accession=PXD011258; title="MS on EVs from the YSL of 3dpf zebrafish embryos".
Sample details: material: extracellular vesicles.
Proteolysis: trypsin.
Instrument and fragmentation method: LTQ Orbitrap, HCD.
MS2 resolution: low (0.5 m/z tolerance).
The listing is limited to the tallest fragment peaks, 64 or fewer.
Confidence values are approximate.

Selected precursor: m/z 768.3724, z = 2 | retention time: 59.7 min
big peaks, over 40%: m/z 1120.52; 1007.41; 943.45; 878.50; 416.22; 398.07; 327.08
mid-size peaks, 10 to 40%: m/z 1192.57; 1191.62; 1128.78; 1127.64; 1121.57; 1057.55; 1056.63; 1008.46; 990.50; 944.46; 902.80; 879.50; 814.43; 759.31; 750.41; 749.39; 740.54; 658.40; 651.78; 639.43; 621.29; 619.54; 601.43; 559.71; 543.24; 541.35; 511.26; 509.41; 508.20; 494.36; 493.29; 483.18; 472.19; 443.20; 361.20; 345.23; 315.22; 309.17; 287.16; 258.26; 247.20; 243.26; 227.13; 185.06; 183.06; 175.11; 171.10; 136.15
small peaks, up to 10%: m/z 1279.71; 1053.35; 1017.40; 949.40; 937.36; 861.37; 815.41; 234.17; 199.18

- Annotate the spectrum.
  - y1, 175.11
- b2-H2O, 199.18
- b3-H2O, 327.08
- b3, 345.23
- y3, 361.20
- b4-H2O, 398.07
- b4, 416.22
- y4, 508.20
- b5-H2O, 511.26
- y5, 621.29
- b6, 658.40
- y6, 749.39
- y7-NH3, 861.37
- y7, 878.50
- y7 iso1, 879.50
- y8, 1007.41
- y8 iso1, 1008.46
- y9, 1120.52
- y9 iso1, 1121.57
- y10, 1191.62

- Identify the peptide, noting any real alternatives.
  ESQALEEQLM[Oxidation]SVR (99%)